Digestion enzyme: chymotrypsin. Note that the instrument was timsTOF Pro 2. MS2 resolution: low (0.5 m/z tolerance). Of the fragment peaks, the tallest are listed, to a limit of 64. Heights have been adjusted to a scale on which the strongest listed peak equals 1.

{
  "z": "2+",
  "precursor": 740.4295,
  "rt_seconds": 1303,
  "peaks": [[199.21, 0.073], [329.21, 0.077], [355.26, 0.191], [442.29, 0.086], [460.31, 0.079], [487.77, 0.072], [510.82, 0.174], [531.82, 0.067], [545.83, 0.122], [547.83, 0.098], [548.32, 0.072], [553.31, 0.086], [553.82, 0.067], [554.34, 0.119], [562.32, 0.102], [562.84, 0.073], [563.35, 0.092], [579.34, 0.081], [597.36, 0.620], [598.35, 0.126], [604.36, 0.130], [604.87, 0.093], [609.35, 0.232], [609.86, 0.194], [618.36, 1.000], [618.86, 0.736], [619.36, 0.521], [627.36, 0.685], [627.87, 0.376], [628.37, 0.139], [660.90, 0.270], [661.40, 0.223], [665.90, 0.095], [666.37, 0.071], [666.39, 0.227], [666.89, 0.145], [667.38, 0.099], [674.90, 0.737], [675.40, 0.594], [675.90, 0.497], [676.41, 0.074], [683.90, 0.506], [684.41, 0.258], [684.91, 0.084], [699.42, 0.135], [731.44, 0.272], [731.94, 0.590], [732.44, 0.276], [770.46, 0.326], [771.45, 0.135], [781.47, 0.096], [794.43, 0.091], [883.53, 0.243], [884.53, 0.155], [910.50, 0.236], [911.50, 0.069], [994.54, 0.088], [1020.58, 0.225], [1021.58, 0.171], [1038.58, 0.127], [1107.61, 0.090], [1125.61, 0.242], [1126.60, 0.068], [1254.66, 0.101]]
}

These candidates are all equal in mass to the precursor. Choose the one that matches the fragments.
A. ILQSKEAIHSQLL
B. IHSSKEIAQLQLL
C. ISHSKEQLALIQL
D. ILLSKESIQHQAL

Option A. Matched b and y ions per candidate: 20 for A, 7 for B, 6 for C and 8 for D.

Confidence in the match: 0.99
Annotation: 199.21 [a2]; 355.26 [b3]; 442.29 [b4]; 460.31 [y4]; 510.82 [b9++ or y9-H2O++]; 553.31 [b5-NH3]; 554.34 [b10++ or y10-H2O++]; 579.34 [y5-H2O]; 597.36 [y5]; 598.35 [y5 isotope]; 618.36 [b11++ or y11-H2O++]; 627.36 [y11++]; 674.90 [b12++ or y12-H2O++]; 683.90 [y12++]; 699.42 [b6]; 731.44 [precursor-H2O++]; 770.46 [b7]; 771.45 [b7 isotope]; 781.47 [y7]; 883.53 [b8]; 884.53 [b8 isotope]; 910.50 [y8]; 911.50 [y8 isotope]; 1020.58 [b9]; 1038.58 [y9]; 1107.61 [b10]; 1125.61 [y10]; 1126.60 [y10 isotope]